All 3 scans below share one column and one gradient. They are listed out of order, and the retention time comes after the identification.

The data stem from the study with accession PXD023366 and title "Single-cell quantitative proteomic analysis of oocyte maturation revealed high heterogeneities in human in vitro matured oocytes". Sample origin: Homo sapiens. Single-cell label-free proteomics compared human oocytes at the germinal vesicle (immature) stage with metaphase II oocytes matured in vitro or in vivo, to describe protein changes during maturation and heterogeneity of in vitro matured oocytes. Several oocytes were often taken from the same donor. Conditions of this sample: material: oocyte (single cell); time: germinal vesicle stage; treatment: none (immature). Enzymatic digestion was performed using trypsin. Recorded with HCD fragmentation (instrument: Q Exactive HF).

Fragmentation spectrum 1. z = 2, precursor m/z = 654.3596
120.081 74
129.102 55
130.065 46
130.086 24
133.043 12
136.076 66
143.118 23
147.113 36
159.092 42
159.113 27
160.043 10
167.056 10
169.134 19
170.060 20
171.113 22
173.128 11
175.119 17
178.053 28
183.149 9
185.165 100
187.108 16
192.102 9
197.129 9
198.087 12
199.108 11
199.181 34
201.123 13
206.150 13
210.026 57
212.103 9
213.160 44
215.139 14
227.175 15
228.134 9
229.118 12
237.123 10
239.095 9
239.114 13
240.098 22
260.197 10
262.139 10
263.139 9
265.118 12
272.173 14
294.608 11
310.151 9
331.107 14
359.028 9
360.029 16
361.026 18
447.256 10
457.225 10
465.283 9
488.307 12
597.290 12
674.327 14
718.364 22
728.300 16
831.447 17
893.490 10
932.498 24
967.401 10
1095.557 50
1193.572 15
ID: LVYTIDDLIDK
Estimated probability: 0.99
Explained peaks:
- a2+, 185.165
- imm(Y), 136.076
- y1-H2O+, 129.102
- y9+, 1095.557
- b2+, 213.160
- y1+, 147.113
- y1-NH3+, 130.086
- y8+, 932.498
- y6+, 718.364
- y7+, 831.447
- y4+, 488.307
- y2+, 262.139
Eluted at 60.1 min

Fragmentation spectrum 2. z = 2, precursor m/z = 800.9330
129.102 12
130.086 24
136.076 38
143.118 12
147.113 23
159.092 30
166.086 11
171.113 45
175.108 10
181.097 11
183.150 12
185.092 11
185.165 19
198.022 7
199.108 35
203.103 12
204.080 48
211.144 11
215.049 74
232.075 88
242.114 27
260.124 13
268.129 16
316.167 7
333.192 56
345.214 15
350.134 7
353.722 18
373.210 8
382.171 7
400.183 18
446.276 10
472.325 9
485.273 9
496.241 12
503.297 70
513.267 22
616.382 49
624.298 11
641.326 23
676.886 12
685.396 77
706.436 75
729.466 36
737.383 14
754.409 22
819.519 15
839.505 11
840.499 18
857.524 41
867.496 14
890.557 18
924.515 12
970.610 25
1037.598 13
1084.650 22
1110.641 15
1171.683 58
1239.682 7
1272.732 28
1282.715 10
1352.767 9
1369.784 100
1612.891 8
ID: AC(cam)PTSNLQIIGLWK
Estimated probability: 0.99
Explained peaks:
- y12+, 1369.784
- b2+, 232.075
- y12++, 685.396
- y4+, 503.297
- y10+, 1171.683
- y2+, 333.192
- y5+, 616.382
- a2+, 204.080
- IG internal, 171.113
- y7+, 857.524
- y6+, 729.466
- PT internal, 199.108
- imm(W), 159.092
- y11+, 1272.732
- y8+, 970.610
- y1-NH3+, 130.086
- PTSNLQ internal, 641.326
- y1+, 147.113
- y9+, 1084.650
- PTSNL internal, 513.267
- y7-NH3+, 840.499
- PTSN internal, 400.183
- y1-H2O+, 129.102
- IG-CO internal, 143.118
- y12-NH3++, 676.886
- PT-H2O internal, 181.097
- y3+, 446.276
- y12-NH3+, 1352.767
- y2-NH3+, 316.167
Eluted at 61.9 min

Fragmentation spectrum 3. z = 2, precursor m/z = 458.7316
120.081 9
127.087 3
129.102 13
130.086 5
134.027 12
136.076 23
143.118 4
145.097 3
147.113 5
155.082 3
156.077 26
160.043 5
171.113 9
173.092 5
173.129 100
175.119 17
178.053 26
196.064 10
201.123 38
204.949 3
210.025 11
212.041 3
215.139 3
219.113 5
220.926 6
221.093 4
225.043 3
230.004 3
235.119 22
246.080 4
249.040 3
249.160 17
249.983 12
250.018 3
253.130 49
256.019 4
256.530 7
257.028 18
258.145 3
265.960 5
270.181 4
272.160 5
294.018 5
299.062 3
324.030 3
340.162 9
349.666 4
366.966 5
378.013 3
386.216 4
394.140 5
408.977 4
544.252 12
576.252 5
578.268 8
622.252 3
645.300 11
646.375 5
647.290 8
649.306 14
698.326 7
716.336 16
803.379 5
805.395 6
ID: SLATGFSPH
Estimated probability: 0.99
Explained peaks:
- a2+, 173.129
- y2+, 253.130
- b2+, 201.123
- y1+, 156.077
- y2-H2O+, 235.119
- y7+, 716.336
- y5+, 544.252
- y6+, 645.300
- y3+, 340.162
- imm(F), 120.081
- y7-H2O+, 698.326
- AT internal, 173.092
- b3+, 272.160
- y7-H2O++, 349.666
- AT-CO internal, 145.097
- AT-H2O internal, 155.082
Eluted at 18.5 min